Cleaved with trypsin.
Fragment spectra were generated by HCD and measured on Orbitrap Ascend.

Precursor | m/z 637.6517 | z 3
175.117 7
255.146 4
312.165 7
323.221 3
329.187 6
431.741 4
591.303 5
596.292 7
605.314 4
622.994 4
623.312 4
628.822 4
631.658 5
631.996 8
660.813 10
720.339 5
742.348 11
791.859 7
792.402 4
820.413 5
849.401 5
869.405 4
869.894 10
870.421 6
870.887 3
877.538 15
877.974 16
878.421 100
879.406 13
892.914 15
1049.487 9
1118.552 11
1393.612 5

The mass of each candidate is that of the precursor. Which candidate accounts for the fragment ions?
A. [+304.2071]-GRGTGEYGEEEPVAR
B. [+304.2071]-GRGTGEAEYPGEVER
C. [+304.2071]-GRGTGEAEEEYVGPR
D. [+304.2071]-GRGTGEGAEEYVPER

C, which is [+304.2071]-GRGTGEAEEEYVGPR.

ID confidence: almost certain
Ion assignments: 175.117 (y1), 255.146 (y2-NH3), 312.165 (y3-NH3), 329.187 (y3), 431.741 (b6++), 596.292 (b9++), 631.658 (prec-H2O+++), 631.996 (prec-H2O+++ M+1), 660.813 (b10++), 742.348 (b11++), 849.401 (y7), 1049.487 (y9), 1393.612 (y13)